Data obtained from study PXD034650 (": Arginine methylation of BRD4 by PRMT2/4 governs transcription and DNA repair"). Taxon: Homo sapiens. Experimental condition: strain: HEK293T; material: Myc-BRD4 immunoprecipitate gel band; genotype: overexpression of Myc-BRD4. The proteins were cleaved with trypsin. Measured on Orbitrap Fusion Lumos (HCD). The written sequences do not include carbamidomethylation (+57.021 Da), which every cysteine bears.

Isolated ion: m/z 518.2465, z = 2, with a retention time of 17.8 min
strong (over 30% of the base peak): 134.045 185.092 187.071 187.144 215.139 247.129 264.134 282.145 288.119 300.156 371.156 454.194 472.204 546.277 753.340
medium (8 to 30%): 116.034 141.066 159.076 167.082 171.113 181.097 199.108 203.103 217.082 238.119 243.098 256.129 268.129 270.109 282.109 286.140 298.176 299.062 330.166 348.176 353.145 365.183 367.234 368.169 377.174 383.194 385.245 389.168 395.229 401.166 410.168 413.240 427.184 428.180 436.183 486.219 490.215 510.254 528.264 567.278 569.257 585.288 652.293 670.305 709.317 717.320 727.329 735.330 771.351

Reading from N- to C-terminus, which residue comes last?
It is aspartate (D).

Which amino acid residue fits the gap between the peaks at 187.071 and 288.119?
A gap of 101.048 fits threonine (T), residue mass 101.048.

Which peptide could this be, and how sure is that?
ADTTTPTTID
Posterior probability: 0.99
Other contenders: none close

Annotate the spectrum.
134.045 y1; 247.129 y2; 348.176 y3; 546.277 y5; 187.071 b2; 288.119 b3; 389.168 b4; 490.215 b5; 116.034 y1-H2O; 330.166 y3-H2O; 528.264 y5-H2O; 270.109 b3-H2O; 371.156 b4-H2O; 472.204 b5-H2O; 569.257 b6-H2O; 670.305 b7-H2O; 771.351 b8-H2O; 159.076 a2; 282.145 int(TTP-H2O); 300.156 int(TTP); 413.240 int(PTTI)